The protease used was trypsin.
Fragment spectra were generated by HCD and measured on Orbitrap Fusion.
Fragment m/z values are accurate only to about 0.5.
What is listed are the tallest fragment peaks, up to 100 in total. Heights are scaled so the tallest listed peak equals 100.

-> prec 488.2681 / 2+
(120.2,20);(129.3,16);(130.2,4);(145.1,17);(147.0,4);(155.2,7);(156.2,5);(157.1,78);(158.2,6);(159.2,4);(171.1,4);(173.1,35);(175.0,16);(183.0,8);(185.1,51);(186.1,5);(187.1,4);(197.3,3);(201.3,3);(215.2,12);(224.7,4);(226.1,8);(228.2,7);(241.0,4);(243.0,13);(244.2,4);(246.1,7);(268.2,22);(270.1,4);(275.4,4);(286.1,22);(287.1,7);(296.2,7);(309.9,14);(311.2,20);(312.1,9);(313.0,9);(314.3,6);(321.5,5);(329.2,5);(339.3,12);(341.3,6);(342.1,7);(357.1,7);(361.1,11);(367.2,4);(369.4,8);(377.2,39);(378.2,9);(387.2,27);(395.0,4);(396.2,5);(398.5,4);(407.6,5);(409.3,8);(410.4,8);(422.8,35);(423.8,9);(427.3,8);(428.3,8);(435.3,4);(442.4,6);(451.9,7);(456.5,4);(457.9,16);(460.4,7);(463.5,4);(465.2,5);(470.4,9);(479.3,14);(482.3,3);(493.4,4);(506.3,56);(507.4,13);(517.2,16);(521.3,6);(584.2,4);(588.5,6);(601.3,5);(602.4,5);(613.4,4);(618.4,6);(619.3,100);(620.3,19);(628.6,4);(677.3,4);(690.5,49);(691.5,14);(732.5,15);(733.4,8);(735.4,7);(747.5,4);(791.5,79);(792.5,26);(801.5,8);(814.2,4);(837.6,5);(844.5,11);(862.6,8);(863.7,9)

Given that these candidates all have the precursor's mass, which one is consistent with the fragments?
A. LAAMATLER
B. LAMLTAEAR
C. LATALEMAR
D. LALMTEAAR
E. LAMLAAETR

Option C. Totals of matched b and y ions: 9 for A, 8 for B, 15 for C, 8 for D and 6 for E.

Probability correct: 99%
Ions assigned: 157.1 = a2 or y1-18, 175.0 = y1, 185.1 = b2, 228.2 = y2-18, 246.1 = y2, 268.2 = b3-18, 286.1 = b3, 339.3 = b4-18, 377.2 = y3, 378.2 = y3 M+1, 470.4 = b5, 479.3 = p-18(2+), 506.3 = y4, 507.4 = y4 M+1, 619.3 = y5, 620.3 = y5 M+1, 690.5 = y6, 691.5 = y6 M+1, 791.5 = y7, 792.5 = y7 M+1, 801.5 = b8, 844.5 = y8-18, 862.6 = y8